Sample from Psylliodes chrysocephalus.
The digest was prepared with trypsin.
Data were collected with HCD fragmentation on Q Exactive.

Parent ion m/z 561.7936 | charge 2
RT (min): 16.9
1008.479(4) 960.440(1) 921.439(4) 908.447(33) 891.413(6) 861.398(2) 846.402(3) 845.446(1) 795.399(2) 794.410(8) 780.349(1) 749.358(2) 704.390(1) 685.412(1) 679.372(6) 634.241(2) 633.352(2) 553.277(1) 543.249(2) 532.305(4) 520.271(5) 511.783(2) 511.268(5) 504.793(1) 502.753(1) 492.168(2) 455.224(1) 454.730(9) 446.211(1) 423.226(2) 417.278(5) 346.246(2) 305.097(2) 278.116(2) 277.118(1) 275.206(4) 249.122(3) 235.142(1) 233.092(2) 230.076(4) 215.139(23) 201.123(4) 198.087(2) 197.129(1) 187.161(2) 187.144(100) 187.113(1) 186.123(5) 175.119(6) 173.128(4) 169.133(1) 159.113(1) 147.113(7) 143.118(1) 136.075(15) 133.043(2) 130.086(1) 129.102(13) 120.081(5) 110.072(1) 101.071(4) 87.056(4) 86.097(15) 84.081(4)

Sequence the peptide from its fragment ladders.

For the precursor at m/z 561.7936 in charge state 2+, the neutral mass is 1121.573 Da.

y series from the C-terminal end, starting value H2O + H+ (19.018):
y1 147.113: +128.095 = K
y2 275.206: +128.093 = K
y3 346.246: +71.040 = A
y4 417.278: +71.032 = A
y5 532.305: +115.027 = D
y6 679.372: +147.067 = F
y7 794.410: +115.038 = D
y8 908.447: +114.037 = N
MH+ - last y ion: 214.13 = a gap that fits L/I + T (order open)

These steps get as far as <214.13>NDFDAAKK, leaving the gaps open.

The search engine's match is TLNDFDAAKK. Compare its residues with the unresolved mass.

214.13: TL, 214.132 by calculation
Calculated mass 1121.572 Da; observed 1121.573 Da.

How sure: 99%
What each peak is: imm. K-NH3 84.081, imm. L/I 86.097, imm. N 87.056, imm. F 120.081, y1-H2O+ 129.102, y1-NH3+ 130.086, y1+ 147.113, a2+ 187.144, b2-H2O+ 197.129, b2+ 215.139, int(ND) 230.076, y2+ 275.206, y3+ 346.246, y4+ 417.278, y8-NH3++ 446.211, y8++ 454.730, y9-NH3++ 502.753, y9++ 511.268, y5+ 532.305, prec-NH3++ 553.277, y6+ 679.372, y7+ 794.410, y8-NH3+ 891.413, y8+ 908.447